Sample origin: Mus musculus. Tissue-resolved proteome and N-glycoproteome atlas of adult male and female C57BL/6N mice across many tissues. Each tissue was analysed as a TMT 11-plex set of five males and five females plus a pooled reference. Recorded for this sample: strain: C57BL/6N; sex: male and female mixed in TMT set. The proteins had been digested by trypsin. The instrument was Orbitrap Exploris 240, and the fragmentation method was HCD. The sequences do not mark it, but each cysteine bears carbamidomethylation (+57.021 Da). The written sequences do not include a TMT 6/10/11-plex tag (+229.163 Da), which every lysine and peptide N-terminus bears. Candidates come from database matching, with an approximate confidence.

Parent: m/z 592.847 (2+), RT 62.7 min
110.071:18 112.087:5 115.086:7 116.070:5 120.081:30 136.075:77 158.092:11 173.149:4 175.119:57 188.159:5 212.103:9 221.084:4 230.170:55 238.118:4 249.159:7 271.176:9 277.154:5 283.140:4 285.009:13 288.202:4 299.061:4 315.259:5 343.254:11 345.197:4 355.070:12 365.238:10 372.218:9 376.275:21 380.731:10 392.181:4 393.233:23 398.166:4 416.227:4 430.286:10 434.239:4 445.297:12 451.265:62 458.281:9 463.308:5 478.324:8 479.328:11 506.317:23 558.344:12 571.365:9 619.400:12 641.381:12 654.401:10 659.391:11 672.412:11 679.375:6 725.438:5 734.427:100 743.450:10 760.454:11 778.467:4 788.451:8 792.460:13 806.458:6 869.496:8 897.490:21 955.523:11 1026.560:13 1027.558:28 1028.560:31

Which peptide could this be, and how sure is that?
YILDYLR [99%]

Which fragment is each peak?
112.087 → imm. R-NH3
136.075 → imm. Y
158.092 → y1-NH3
175.119 → y1
230.170 → intact tag
249.159 → int. YL-CO
271.176 → y2-NH3
277.154 → int. YL
288.202 → y2
365.238 → a1
392.181 → int. LDY
393.233 → b1
434.239 → y3-NH3
451.265 → y3
478.324 → a2
506.317 → b2
619.400 → b3
679.375 → y5
734.427 → b4
792.460 → y6
869.496 → a5
897.490 → b5

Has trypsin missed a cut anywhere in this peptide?
Count: 0.